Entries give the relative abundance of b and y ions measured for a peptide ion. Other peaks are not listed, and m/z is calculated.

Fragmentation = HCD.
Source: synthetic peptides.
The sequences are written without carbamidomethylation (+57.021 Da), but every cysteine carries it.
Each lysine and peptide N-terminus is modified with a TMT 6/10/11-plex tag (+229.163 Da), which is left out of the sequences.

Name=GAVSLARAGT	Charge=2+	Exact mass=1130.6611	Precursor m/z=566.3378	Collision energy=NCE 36
120.07   13 <y1+>
177.09   15 <y2+>
248.12   3 <y3+>
287.19   23 <b1+>
358.23   36 <b2+>
404.23   6 <y4+>
442.78   93 <b7++>
457.30   43 <b3+>
475.26   8 <y5+>
478.30   12 <b8++>
506.81   28 <b9++>
544.33   100 <b4+>
588.35   8 <y6+>
657.41   59 <b5+>
675.38   22 <y7+>
728.45   35 <b6+>
774.45   16 <y8+>
845.48   10 <y9+>

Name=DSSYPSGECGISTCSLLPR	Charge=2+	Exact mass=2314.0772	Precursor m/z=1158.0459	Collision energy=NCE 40
175.12   22 <y1+>
272.17   39 <y2+>
345.20   70 <b1+>
385.26   12 <y3+>
432.23   52 <b2+>
498.34   11 <y4+>
519.26   100 <b3+>
585.37   12 <y5+>
682.32   67 <b4+>
745.40   8 <y6+>
779.38   4 <b5+>
846.45   7 <y7+>
866.41   13 <b6+>
923.43   9 <b7+>
933.48   12 <y8+>
1046.57   4 <y9+>
1052.47   16 <b8+>
1103.59   12 <y10+>
1212.50   7 <b9+>
1263.62   17 <y11+>
1269.53   13 <b10+>
1382.61   4 <b11+>
1449.68   8 <y13+>
1536.71   9 <y14+>
1633.77   29 <y15+>
1796.83   4 <y16+>
1970.89   5 <y18+>

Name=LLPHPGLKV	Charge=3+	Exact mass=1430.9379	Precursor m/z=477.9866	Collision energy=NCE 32
343.25   14 <b1+>
345.73   22 <b4++>
371.75   100 <y5++>
394.26   1 <b5++>
422.77   9 <b6++>
456.34   95 <b2+>
475.34   26 <y2+>
479.31   4 <b7++>
488.81   2 <y7++>
553.39   19 <b3+>
588.43   15 <y3+>
645.45   46 <y4+>
690.45   57 <b4+>
742.50   58 <y5+>

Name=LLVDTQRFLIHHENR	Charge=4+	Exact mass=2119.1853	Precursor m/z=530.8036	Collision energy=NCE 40
175.12   51 <y1+>
278.14   100 <y4++>
289.16   61 <y2+>
343.25   51 <b1+>
346.66   22 <y5++>
403.21   1 <y6++>
418.20   77 <y3+>
456.34   55 <b2+>
459.75   1 <y7++>
484.26   10 <y11+++>
528.32   52 <b7++>
533.28   8 <y8++>
555.26   96 <y4+>
555.41   24 <b3+>
601.86   43 <b8++>
611.33   3 <y9++>
658.40   73 <b9++>
670.43   61 <b4+>
692.32   34 <y5+>
714.94   30 <b10++>
725.89   9 <y11++>
771.48   6 <b5+>
805.41   7 <y6+>
832.93   9 <y13++>
889.48   9 <y14++>
899.54   5 <b6+>
918.49   4 <y7+>
973.54   4 <b14++>
1065.56   4 <y8+>
1202.71   2 <b8+>
1315.79   5 <b9+>
1428.88   5 <b10+>

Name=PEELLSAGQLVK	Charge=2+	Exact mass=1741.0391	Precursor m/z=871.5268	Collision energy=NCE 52
327.22   3 <b1+>
376.28   38 <y1+>
456.27   71 <b2+>
475.34   12 <y2+>
585.31   100 <b3+>
588.43   4 <y3+>
698.39   32 <b4+>
773.51   2 <y5+>
811.48   11 <b5+>
898.51   7 <b6+>
969.55   2 <b7+>
1026.57   2 <b8+>
1154.63   1 <b9+>

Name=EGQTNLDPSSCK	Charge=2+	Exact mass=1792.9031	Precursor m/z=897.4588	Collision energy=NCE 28
359.21   9 <b1+>
376.28   5 <y1+>
416.23   2 <b2+>
536.31   4 <y2+>
544.29   8 <b3+>
623.34   3 <y3+>
645.34   4 <b4+>
710.37   1 <y4+>
759.38   5 <b5+>
807.42   100 <y5+>
872.47   8 <b6+>
922.45   8 <y6+>
987.49   68 <b7+>
1035.53   2 <y7+>
1149.58   2 <y8+>
1250.62   2 <y9+>

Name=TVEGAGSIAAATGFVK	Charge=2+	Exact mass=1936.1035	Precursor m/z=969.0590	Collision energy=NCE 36
331.22   50 <b1+>
376.28   100 <y1+>
430.29   37 <b2+>
475.34   33 <y2+>
559.33   54 <b3+>
616.35   32 <b4+>
622.41   17 <y3+>
679.43   41 <y4+>
687.39   31 <b5+>
744.41   22 <b6+>
780.48   42 <y5+>
831.44   52 <b7+>
851.52   39 <y6+>
922.56   32 <y7+>
944.53   37 <b8+>
993.59   41 <y8+>
1015.56   40 <b9+>
1086.60   33 <b10+>
1106.68   10 <y9+>
1157.64   25 <b11+>
1193.71   9 <y10+>
1250.73   23 <y11+>
1258.68   11 <b12+>
1315.71   9 <b13+>
1321.77   9 <y12+>
1378.79   24 <y13+>
1462.77   12 <b14+>
1507.83   17 <y14+>
1561.84   8 <b15+>
1606.90   9 <y15+>

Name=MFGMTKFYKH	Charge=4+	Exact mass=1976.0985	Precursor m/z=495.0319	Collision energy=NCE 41
156.08   100 <y1+>
257.17   8 <y2++>
338.70   7 <y3++>
361.21   27 <b1+>
508.28   21 <b2+>
513.33   51 <y2+>
565.30   69 <b3+>
577.83   52 <b6++>
590.87   10 <y5++>
608.02   10 <b9+++>
641.39   8 <y6++>
651.36   13 <b7++>
676.40   12 <y3+>
696.34   17 <b4+>
732.89   7 <b8++>
735.42   3 <y8++>
797.39   6 <b5+>
823.47   6 <y4+>

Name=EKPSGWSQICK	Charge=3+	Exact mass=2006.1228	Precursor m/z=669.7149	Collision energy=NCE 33
268.66   7 <y2++>
325.20   5 <y3++>
358.74   27 <b2++>
359.21   11 <b1+>
376.28   23 <y1+>
450.78   9 <b4++>
479.29   23 <b5++>
536.31   77 <y2+>
572.33   39 <b6++>
615.85   41 <b7++>
646.34   7 <y9++>
649.39   48 <y3+>
679.88   100 <b8++>
716.47   14 <b2+>
736.42   41 <b9++>
777.45   18 <y4+>
816.43   16 <b10++>
824.97   20 <y10++>
864.48   34 <y5+>
957.58   7 <b5+>
1050.56   2 <y6+>
1107.58   7 <y7+>
1143.66   9 <b6+>
1230.69   7 <b7+>
1291.67   23 <y9+>
1358.75   5 <b8+>
1471.83   2 <b9+>

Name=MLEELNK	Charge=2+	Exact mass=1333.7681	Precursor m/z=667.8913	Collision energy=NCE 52
361.21   100 <b1+>
376.28   18 <y1+>
474.29   29 <b2+>
490.32   10 <y2+>
603.34   31 <b3+>
732.38   11 <b4+>
845.46   1 <b5+>

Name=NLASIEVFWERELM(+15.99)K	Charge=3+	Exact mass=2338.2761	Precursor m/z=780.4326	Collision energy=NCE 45
344.21   100 <b1+>
376.28   46 <y1+>
457.30   52 <b2+>
528.33   48 <b3+>
615.37   69 <b4+>
636.40   2 <y3+>
728.45   32 <b5+>
787.93   6 <b11++>
852.45   2 <b12++>
857.49   91 <b6+>
956.56   37 <b7+>
1103.63   20 <b8+>
1289.71   3 <b9+>
1418.75   6 <b10+>
1574.85   3 <b11+>
1964.01   3 <b14+>

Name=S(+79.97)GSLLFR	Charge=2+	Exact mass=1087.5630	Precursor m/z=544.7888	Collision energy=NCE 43
175.12   100 <y1+>
322.19   16 <y2+>
397.17   9 <b1+>
435.27   12 <y3+>
541.22   8 <b3+>
548.36   8 <y4+>
635.39   5 <y5+>
654.31   8 <b4+>
692.41   15 <y6+>
767.39   7 <b5+>

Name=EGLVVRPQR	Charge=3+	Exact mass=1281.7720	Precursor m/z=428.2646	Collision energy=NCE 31
175.12   38 <y1+>
200.62   6 <y3++>
278.67   1 <y4++>
303.18   2 <y2+>
328.20   4 <y5++>
359.21   6 <b1+>
377.74   1 <y6++>
400.23   64 <y3+>
416.23   33 <b2+>
442.28   29 <b6++>
462.79   37 <y8++>
490.81   3 <b7++>
529.32   100 <b3+>
554.84   40 <b8++>
556.33   4 <y4+>
628.39   54 <b4+>
727.46   8 <b5+>